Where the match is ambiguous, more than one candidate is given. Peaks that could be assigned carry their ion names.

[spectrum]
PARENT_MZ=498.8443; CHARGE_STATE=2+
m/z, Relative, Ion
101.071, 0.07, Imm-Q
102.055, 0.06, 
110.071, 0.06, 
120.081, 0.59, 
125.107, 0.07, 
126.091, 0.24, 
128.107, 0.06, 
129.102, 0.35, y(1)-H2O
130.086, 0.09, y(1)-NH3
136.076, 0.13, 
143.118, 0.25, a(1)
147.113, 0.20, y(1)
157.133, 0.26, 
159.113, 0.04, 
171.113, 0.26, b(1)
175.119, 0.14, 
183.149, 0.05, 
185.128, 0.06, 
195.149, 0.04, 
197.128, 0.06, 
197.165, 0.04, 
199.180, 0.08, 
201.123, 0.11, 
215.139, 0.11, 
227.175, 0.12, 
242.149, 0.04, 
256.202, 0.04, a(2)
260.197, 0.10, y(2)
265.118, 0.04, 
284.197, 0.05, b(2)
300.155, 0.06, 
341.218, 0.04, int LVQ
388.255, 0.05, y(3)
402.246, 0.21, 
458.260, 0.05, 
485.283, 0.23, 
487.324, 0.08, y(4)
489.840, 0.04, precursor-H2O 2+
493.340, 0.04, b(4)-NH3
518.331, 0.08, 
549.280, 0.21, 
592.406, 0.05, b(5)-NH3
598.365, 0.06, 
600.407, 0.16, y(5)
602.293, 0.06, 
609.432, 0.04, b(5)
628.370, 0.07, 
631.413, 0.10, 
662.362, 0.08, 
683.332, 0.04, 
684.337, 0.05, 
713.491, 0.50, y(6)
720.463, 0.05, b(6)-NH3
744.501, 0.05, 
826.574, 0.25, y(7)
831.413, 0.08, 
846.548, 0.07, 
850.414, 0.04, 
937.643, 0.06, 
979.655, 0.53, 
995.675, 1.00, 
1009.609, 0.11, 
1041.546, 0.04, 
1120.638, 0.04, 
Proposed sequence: [+42.0106]-KLLLVQLK (probable)
Modifications: acetylation on the N-terminus
Chemical formula: C48H89N11O11
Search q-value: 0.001
Order taken from the database: none

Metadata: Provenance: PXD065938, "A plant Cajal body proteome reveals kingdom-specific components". The sample was taken from Nicotiana benthamiana. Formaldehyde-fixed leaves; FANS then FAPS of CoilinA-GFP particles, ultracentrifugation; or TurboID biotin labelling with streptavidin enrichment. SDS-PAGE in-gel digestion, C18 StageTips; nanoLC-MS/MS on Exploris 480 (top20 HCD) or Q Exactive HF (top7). The sample: material: leaf nuclear fractions and isolated Cajal bodies; extract: fluorescence-activated sorted nuclei and particles, crosslink reversed; method: label-free, Orbitrap Exploris 480, top20 HCD; pooled peak list. Peptides were produced with trypsin as the protease. Fragment m/z values are singly charged equivalents where a charge could be assigned, and as recorded otherwise.